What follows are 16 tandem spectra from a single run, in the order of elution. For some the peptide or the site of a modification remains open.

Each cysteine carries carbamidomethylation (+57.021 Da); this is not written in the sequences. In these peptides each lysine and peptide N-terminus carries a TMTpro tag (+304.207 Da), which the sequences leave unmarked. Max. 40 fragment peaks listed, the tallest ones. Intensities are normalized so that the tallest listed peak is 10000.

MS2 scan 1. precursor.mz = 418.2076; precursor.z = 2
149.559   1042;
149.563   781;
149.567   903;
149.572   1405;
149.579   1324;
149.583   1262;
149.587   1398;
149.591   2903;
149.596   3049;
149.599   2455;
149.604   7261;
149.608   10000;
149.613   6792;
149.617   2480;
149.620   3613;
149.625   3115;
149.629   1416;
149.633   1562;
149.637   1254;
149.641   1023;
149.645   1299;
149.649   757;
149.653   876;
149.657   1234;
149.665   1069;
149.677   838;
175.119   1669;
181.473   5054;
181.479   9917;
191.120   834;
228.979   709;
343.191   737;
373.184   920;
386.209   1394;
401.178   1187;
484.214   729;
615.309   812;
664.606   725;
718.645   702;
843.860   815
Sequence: none found
Measured neutral mass: 834.401 Da

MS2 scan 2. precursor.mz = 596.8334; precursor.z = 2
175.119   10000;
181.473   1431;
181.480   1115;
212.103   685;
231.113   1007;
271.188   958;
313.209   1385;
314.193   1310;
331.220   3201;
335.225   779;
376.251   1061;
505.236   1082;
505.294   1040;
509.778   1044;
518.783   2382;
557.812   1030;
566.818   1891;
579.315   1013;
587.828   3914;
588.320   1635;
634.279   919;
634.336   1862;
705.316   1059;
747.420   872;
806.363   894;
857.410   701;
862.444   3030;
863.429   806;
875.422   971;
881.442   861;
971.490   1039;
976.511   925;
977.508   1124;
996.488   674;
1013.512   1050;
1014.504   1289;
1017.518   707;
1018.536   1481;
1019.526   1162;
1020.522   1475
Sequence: AEELDRR
Assignment confidence: leaning, 80%
Measured neutral mass: 1191.652 Da
What each peak is:
y_1: 175.119
precursor-H2O 2+: 587.828
y_2: 331.220
b_5: 862.444
b_3: 634.336
precursor-NH3 2+: 588.320
y_2-H2O: 313.209
y_2-NH3: 314.193
b_1: 376.251
b_6 2+: 509.778
b_2: 505.294
b_4: 747.420

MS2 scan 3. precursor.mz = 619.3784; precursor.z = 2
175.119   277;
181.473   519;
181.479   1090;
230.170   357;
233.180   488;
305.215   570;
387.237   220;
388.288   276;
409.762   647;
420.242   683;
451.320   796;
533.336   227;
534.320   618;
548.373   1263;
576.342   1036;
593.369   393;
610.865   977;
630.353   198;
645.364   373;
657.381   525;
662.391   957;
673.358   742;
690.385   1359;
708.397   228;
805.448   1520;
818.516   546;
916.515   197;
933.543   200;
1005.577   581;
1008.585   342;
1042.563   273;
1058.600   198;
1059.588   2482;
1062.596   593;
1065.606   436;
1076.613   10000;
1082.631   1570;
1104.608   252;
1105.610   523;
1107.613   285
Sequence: unknown
Measured neutral mass: 1236.742 Da

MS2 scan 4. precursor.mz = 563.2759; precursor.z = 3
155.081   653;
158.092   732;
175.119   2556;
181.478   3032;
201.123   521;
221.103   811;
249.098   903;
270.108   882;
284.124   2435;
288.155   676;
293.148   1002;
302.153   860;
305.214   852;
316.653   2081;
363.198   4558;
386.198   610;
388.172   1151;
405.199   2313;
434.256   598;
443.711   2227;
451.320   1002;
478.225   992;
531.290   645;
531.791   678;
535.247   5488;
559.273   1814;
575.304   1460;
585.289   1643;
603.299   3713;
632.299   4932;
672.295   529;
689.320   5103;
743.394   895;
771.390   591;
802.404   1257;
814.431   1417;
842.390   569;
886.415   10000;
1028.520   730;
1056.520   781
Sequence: unknown
Measured neutral mass: 1686.806 Da

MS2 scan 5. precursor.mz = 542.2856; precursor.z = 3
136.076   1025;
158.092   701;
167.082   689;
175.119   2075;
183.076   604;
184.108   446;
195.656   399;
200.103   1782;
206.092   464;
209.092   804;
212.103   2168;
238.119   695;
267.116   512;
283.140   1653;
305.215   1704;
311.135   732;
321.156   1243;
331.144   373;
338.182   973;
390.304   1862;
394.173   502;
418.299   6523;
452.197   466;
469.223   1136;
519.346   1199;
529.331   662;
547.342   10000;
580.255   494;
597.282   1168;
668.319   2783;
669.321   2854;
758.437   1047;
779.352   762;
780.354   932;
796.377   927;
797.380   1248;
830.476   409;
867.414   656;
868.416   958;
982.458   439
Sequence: LEPNAQAQMYR
Assignment confidence: confident, 99%
Explained intensity: 78%
Cleavages seen: 9 of 10
Measured neutral mass: 1623.835 Da
Order not fixed by the main ion series: P3-N4
What each peak is:
b_2: 547.342
b_1: 418.299
y_5: 668.319
int(PN): 212.103
y_1: 175.119
a_1: 390.304
int(AQ): 200.103
whole tag: 305.215
int(PNA): 283.140
y_2-NH3: 321.156
a_2: 519.346
y_4: 597.282
y_3: 469.223
b_4: 758.437
imm(Y): 136.076
y_2: 338.182
y_6: 796.377
y_6-NH3: 779.352
y_1-NH3: 158.092
b_2-H2O: 529.331
y_7: 867.414
y_4-NH3: 580.255
y_3-NH3: 452.197
int(PN-CO): 184.108
int(AQM): 331.144

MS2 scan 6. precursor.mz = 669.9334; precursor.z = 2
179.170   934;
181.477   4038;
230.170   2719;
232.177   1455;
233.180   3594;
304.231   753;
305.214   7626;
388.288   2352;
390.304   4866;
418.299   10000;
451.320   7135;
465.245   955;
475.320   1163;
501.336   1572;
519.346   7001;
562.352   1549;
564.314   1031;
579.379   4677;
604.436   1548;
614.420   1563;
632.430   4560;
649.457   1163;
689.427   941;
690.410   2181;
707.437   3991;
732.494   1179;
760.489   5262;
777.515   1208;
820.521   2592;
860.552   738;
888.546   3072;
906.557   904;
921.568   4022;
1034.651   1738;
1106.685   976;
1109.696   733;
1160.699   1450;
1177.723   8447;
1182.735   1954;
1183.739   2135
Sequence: ITLAGQK
Assignment confidence: leaning, 65%
Measured neutral mass: 1337.852 Da
What each peak is:
b_1: 418.299
whole tag: 305.214
y_1: 451.320
b_2: 519.346
b_5: 760.489
a_1: 390.304
y_2: 579.379
b_3: 632.430
y_6: 921.568
y_4: 707.437
b_6: 888.546
y_5: 820.521
y_4-NH3: 690.410
b_2-H2O: 501.336
b_3-H2O: 614.420
y_2-NH3: 562.352
a_3: 604.436
a_5: 732.494
y_4-H2O: 689.427
a_6: 860.552

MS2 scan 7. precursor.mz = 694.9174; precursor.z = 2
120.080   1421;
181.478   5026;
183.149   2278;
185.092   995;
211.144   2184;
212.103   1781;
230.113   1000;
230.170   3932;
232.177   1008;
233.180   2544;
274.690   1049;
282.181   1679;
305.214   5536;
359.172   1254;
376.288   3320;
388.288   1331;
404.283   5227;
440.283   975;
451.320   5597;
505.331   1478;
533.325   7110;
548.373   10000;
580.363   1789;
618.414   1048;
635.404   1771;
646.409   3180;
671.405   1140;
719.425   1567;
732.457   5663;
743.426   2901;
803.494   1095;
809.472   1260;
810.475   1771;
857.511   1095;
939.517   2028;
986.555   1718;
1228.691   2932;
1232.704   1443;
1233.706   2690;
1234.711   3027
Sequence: unidentified
Measured neutral mass: 1387.820 Da

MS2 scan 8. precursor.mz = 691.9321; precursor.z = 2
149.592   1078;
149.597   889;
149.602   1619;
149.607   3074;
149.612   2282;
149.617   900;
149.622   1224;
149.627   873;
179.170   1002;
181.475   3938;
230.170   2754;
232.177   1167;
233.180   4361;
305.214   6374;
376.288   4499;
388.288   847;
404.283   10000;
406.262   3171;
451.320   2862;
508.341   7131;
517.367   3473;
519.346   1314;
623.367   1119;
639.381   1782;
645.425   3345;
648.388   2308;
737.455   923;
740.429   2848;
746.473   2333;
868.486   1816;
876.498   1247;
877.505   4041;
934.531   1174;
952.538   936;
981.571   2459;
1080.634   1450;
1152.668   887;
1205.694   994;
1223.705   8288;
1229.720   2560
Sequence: unidentified
Measured neutral mass: 1381.850 Da

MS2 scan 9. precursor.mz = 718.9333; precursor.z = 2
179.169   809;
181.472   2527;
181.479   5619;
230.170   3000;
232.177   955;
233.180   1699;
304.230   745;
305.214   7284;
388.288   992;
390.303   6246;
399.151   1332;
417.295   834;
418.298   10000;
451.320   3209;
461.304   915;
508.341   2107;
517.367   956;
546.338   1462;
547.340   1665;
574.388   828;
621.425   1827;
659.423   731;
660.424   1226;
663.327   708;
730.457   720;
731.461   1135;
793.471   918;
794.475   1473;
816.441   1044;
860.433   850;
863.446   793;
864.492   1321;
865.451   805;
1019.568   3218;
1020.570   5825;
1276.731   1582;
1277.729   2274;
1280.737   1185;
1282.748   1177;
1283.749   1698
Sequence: LPEGDLGK
Assignment confidence: leaning, 75%
Measured neutral mass: 1435.852 Da
What each peak is:
b_1: 418.298
whole tag: 305.214
a_1: 390.303
y_7: 1019.568
y_1: 451.320
y_2: 508.341
y_3: 621.425
int(PEGD): 399.151
b_5: 816.441
y_5: 793.471

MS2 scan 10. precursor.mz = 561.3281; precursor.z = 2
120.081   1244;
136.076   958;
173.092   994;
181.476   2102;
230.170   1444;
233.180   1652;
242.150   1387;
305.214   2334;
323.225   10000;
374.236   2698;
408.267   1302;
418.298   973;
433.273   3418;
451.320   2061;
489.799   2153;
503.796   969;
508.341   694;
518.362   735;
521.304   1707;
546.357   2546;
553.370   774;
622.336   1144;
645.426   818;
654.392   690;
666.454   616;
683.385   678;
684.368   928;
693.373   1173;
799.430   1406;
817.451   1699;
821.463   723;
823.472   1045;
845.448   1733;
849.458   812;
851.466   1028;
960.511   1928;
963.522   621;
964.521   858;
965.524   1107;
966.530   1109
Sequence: none found
Measured neutral mass: 1120.642 Da

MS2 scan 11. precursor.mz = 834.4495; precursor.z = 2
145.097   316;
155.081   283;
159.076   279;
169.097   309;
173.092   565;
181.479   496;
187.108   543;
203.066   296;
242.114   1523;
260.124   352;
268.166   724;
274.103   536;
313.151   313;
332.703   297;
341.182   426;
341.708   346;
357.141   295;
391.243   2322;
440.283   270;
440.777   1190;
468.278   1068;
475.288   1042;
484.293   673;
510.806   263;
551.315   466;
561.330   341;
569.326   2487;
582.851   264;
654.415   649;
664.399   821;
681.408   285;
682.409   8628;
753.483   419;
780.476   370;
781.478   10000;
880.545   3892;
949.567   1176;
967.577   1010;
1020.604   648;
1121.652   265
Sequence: not identified
Measured neutral mass: 1666.884 Da

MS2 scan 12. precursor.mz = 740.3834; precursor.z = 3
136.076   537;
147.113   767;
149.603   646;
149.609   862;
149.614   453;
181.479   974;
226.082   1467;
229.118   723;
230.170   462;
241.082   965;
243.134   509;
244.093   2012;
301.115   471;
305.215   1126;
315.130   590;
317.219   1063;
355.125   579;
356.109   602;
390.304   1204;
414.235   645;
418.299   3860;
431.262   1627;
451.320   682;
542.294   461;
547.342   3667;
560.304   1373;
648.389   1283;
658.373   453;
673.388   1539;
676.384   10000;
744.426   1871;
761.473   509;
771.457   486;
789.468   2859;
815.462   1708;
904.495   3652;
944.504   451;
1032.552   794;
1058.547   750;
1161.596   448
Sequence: unknown
Measured neutral mass: 2218.128 Da

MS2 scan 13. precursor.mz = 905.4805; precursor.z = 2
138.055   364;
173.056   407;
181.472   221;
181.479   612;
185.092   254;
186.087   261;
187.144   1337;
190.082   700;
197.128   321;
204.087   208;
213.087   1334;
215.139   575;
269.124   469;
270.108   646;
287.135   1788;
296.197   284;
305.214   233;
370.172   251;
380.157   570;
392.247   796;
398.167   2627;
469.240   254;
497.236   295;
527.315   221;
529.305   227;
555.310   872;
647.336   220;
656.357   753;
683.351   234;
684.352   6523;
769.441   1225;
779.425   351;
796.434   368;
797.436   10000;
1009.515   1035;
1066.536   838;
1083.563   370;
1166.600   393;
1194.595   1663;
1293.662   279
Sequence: no confident match
Measured neutral mass: 1808.946 Da

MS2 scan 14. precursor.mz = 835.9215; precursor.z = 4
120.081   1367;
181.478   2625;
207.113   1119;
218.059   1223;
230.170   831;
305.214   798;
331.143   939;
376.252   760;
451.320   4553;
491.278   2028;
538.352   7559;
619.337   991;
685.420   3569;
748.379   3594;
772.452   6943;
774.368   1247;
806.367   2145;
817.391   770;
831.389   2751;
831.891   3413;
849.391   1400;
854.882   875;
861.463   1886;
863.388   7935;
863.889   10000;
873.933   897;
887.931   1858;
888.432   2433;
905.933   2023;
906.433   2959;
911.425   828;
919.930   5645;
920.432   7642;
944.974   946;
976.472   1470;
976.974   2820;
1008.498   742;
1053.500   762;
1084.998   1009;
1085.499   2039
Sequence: ADQELM(ox)TYSHDNIICGITSVSFSK
Assignment confidence: confident, 99%
Explained intensity: 75%
Cleavages seen: 15 of 23
Measured neutral mass: 3339.657 Da
Order not fixed by the main ion series: T7-D11, C15-G16, I17-V20
What each peak is:
b_12 2+ isotope: 863.889
b_12 2+: 863.388
b_13 2+ isotope: 920.432
y_2: 538.352
y_4: 772.452
b_13 2+: 919.930
y_1: 451.320
b_4: 748.379
y_3: 685.420
b_14 2+ isotope: 976.974
b_11 2+: 806.367
b_16 2+ isotope: 1085.499
b_2: 491.278
b_5: 861.463
b_14 2+: 976.472
imm(F): 120.081
int(CG): 218.059
b_16 2+: 1084.998
b_3: 619.337
int(ICG): 331.143
b_12-NH3 2+: 854.882
b_13-NH3 2+: 911.425
whole tag: 305.214
b_1: 376.252
b_6: 1008.498

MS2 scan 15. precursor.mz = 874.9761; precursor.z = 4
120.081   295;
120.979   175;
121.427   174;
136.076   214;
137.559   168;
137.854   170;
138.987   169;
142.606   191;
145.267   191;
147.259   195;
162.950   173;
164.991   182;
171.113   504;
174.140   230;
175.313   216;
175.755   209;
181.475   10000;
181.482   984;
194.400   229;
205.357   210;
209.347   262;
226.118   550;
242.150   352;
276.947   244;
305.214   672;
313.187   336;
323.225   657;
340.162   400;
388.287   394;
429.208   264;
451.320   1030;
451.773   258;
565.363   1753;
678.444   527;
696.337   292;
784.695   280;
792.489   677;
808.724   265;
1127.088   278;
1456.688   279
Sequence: not identified
Measured neutral mass: 3495.875 Da

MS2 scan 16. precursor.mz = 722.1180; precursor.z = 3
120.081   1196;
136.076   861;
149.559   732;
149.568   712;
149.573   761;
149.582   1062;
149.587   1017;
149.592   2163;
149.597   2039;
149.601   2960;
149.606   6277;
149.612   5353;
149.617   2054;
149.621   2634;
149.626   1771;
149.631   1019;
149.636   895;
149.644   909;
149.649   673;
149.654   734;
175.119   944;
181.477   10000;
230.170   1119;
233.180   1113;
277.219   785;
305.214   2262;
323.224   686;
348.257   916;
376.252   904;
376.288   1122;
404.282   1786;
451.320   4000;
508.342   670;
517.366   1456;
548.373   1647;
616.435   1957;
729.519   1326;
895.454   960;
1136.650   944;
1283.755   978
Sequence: no reliable match
Measured neutral mass: 2163.332 Da

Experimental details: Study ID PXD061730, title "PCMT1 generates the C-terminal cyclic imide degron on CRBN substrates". Species listed for the study: Homo sapiens and Mus musculus. The study tests whether the enzyme PCMT1 forms the C-terminal cyclic imide degron recognised by cereblon (CRBN), and how PCMT1 and CRBN regulate substrates such as GLUL and PPA1. The deposited runs are high-pH fractions of one TMT-multiplexed proteome of hippocampus from wild-type and Crbn knockout mice, with 4 mice per genotype. Sample conditions: run type: fraction series; material: hippocampus; tmt channels: wild type and Crbn knockout mice (4 each); fraction: 4. Proteolysis: trypsin. Mass spectrometer Orbitrap Eclipse, fragmentation HCD.